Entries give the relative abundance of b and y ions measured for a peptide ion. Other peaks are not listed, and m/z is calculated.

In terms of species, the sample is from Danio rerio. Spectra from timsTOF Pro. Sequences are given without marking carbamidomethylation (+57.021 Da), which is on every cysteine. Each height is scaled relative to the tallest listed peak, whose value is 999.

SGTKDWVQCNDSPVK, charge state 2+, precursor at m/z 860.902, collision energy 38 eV
246.181	134 y2+;
343.234	179 y3+;
374.203	641 b4+;
430.266	313 y4+;
489.230	910 b5+;
545.293	134 y5+;
659.336	373 y6+;
675.310	492 b6+;
774.378	313 b7+;
819.367	134 y7+;
902.437	358 b8+;
947.425	358 y8+;
1046.494	149 y9+;
1062.467	149 b9+;
1232.573	999 y10+;
1291.537	313 b11+;
1475.695	134 y12+

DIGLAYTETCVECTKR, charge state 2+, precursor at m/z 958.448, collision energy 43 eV
229.118	167 b2+;
286.140	999 b3+;
303.214	62 y2+;
399.224	387 b4+;
404.262	85 y3+;
470.261	469 b5+;
564.292	118 y4+;
633.324	265 b6+;
693.335	161 y5+;
734.372	21 b7+;
792.403	24 y6+;
863.415	47 b8+;
952.434	119 y7+;
964.462	24 b9+;
1053.482	329 y8+;
1124.493	25 b10+;
1182.524	48 y9+;
1223.561	10 b11+;
1283.572	56 y10+;
1352.604	48 b12+;
1446.635	63 y11+;
1517.672	31 y12+;
1687.778	63 y14+

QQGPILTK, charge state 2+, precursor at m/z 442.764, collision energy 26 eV
248.160	698 y2+;
361.245	575 y3+;
411.199	137 b4+;
474.329	616 y4+;
524.283	315 b5+;
571.381	547 y5+;
628.403	999 y6+;
637.367	657 b6+;
738.414	274 b7+;
756.461	260 y7+

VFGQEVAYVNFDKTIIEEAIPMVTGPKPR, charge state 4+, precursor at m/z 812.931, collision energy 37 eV
247.144	39 b2+;
272.172	67 y2+;
277.674	75 y5++;
304.166	104 b3+;
328.198	102 y6++;
377.732	80 y7++;
400.267	74 y3+;
432.224	221 b4+;
443.252	64 y8++;
491.779	724 y9++;
497.319	96 y4+;
548.321	111 y10++;
554.341	390 y5+;
561.267	151 b5+;
583.839	97 y11++;
648.361	87 y12++;
655.389	332 y6+;
660.335	114 b6+;
712.882	79 y13++;
731.372	85 b7+;
749.372	126 b13++;
754.457	183 y7+;
769.424	208 y14++;
799.896	106 b14++;
825.966	52 y15++;
856.438	30 b15++;
876.490	55 y16++;
885.497	84 y8+;
894.436	101 b8+;
912.980	126 b16++;
940.537	79 y17++;
977.501	42 b17++;
982.550	999 y9+;
993.504	67 b9+;
998.051	117 y18++;
1042.023	87 b18++;
1071.585	60 y19++;
1077.541	70 b19++;
1095.634	121 y10+;
1128.606	101 y20++;
1166.671	94 y11+;
1178.141	101 y21++;
1254.615	30 b11+;
1259.672	62 y22++;
1295.191	54 y23++;
1295.714	62 y12+;
1344.725	18 y24++;
1409.246	15 y25++;
1424.757	20 y13+

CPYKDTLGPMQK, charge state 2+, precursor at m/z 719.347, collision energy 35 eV
258.091	425 b2+;
275.171	297 y2+;
406.212	239 y3+;
421.154	999 b3+;
503.265	760 y4+;
549.249	297 b4+;
560.286	677 y5+;
664.276	316 b5+;
673.370	271 y6+;
765.324	284 b6+;
774.418	180 y7+;
878.408	309 b7+;
889.445	251 y8+;
935.429	148 b8+;
1017.540	329 y9+;
1032.482	58 b9+;
1163.522	58 b10+;
1180.603	226 y10+;
1291.581	200 b11+

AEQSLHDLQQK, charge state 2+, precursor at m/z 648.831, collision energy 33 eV
275.171	687 y2+;
329.146	562 b3+;
416.178	512 b4+;
516.314	599 y4+;
666.321	175 b6+;
768.400	999 y6+;
781.348	262 b7+;
881.484	250 y7+;
894.432	137 b8+;
968.516	599 y8+;
1022.490	375 b9+;
1096.575	125 y9+

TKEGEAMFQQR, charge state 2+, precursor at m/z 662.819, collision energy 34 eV
303.178	593 y2+;
359.193	812 b3+;
416.214	187 b4+;
431.236	812 y3+;
545.257	156 b5+;
578.305	827 y4+;
616.294	328 b6+;
709.345	531 y5+;
780.382	343 y6+;
894.403	437 b8+;
909.425	999 y7+;
966.446	187 y8+;
1022.461	156 b9+;
1095.489	328 y9+

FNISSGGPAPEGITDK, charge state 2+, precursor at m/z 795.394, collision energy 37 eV
262.119	999 b2+;
262.140	186 y2+;
363.187	394 y3+;
375.203	305 b3+;
462.235	245 b4+;
476.271	55 y4+;
533.293	157 y5+;
549.267	207 b5+;
606.288	152 b6+;
663.310	203 b7+;
759.388	144 y7+;
830.425	237 y8+;
831.400	169 b9+;
927.478	102 y9+;
928.452	38 b10+;
984.500	207 y10+;
1041.521	42 y11+;
1057.495	42 b11+;
1128.553	97 y12+;
1215.585	178 y13+;
1328.669	38 y14+

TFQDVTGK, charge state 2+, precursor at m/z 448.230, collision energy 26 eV
305.182	461 y3+;
404.250	371 y4+;
492.209	154 b4+;
519.277	922 y5+;
591.277	448 b5+;
647.336	999 y6+;
794.404	973 y7+

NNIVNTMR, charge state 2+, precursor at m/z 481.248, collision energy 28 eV
229.093	19 b2+;
306.159	34 y2+;
342.177	89 b3+;
407.207	146 y3+;
441.246	44 b4+;
521.250	679 y4+;
555.289	37 b5+;
620.318	999 y5+;
656.336	13 b6+;
733.403	121 y6+;
787.377	15 b7+;
847.445	29 y7+

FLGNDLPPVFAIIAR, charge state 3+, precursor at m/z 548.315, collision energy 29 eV
261.160	59 b2+;
359.240	999 y3+;
443.779	242 y8++;
472.324	317 y4+;
492.305	612 y9++;
543.361	623 y5+;
547.251	274 b5+;
660.335	263 b6+;
663.382	231 y12++;
690.430	596 y6+;
757.388	129 b7+;
789.498	193 y7+;
886.551	263 y8+;
953.509	242 b9+;
983.604	59 y9+

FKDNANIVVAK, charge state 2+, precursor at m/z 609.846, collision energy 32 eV
218.150	107 y2+;
276.171	384 b2+;
317.218	424 y3+;
391.198	180 b3+;
416.287	350 y4+;
505.241	182 b4+;
529.371	135 y5+;
576.278	138 b5+;
643.414	254 y6+;
690.321	301 b6+;
714.451	256 y7+;
803.405	396 b7+;
828.494	384 y8+;
902.473	235 b8+;
943.521	999 y9+;
1001.541	158 b9+;
1071.616	56 y10+;
1072.579	40 b10+

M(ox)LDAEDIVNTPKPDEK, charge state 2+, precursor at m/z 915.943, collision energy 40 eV
261.127	117 b2+;
276.155	376 y2+;
376.154	480 b3+;
391.182	765 y3+;
447.191	571 b4+;
488.235	726 y4+;
576.233	117 b5+;
691.260	999 b6+;
713.383	791 y6+;
804.344	117 b7+;
814.430	688 y7+;
928.473	558 y8+;
1027.542	415 y9+;
1118.503	130 b10+;
1140.626	389 y10+;
1455.733	376 y13+